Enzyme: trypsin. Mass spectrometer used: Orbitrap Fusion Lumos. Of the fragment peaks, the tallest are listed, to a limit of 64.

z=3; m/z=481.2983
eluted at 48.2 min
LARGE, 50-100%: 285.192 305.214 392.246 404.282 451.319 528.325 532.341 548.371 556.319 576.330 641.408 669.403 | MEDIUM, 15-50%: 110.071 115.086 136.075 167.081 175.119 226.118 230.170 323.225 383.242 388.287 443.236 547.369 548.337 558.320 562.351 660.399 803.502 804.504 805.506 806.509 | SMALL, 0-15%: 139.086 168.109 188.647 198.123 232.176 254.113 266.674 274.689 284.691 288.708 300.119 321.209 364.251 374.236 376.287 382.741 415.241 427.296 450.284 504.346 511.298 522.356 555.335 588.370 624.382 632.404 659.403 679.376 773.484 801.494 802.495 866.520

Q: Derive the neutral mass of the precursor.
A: By the relation M = (m/z − 1.00728) × 3, M is 1440.873 Da.

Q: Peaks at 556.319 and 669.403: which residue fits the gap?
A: Spacing 113.084 -> leucine or isoleucine (L/I), residue mass 113.084.

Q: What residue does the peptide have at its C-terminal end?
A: K (lysine).

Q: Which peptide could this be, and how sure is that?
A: RQSAILPQPK(tmtpro)
Confidence in the match: 0.85

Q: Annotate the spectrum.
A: 451.32 is y1 | 548.37 is y2 | 641.41 is a6 | 528.33 is a5 | 305.21 is intact tag | 669.40 is b6 | 556.32 is b5 | 443.24 is b4 | 415.24 is a4 | 274.69 is y2++ | 659.40 is y3-NH3 | 773.48 is y4

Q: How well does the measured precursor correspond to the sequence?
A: The theoretical m/z is 481.2985, which gives an error of -0.5 ppm.

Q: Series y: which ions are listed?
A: y1, y2 and y4.

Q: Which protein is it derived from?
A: Protein SET (Set, Q9EQU5), residues 5 to 14 (not unique: other genes encoding it, 1).

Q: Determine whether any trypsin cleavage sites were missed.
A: Yes: after R1 (1 in all).